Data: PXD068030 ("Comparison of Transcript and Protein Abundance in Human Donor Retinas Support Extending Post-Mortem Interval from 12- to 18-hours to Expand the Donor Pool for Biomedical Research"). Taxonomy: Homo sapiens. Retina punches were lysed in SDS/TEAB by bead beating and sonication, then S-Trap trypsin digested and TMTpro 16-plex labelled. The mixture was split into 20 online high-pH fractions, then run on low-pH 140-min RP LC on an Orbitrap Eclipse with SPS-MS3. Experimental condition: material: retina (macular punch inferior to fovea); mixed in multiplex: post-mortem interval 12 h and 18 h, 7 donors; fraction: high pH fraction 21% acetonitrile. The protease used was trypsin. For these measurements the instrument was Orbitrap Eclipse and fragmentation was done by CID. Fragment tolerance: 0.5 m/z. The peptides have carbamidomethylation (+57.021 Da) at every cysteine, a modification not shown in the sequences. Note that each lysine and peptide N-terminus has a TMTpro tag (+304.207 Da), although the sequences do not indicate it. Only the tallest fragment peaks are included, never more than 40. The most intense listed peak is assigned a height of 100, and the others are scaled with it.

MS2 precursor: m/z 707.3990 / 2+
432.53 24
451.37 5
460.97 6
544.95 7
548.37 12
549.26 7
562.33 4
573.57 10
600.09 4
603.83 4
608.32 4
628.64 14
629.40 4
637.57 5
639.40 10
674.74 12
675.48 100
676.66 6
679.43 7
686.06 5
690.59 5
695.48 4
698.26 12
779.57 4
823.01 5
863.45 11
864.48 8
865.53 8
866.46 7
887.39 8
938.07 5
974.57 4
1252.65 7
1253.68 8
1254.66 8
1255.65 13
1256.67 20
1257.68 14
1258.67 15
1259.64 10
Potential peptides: {"EDGM[+15.9949]LPK": "fairly high"}
PTMs: oxidation on M4; Precursor mass error: +0.3 ppm; Matched intensity: 7%; Bonds covered: 2 of 6; Source protein: Neuronal cell adhesion molecule (NRCAM, Q92823); Position in protein: 307-313; Residues the ladder does not order: E1-L5
Fragment assignments:
* 451.37 = y(1)+
* 548.37 = y(2)+
* 698.26 = p-H2O++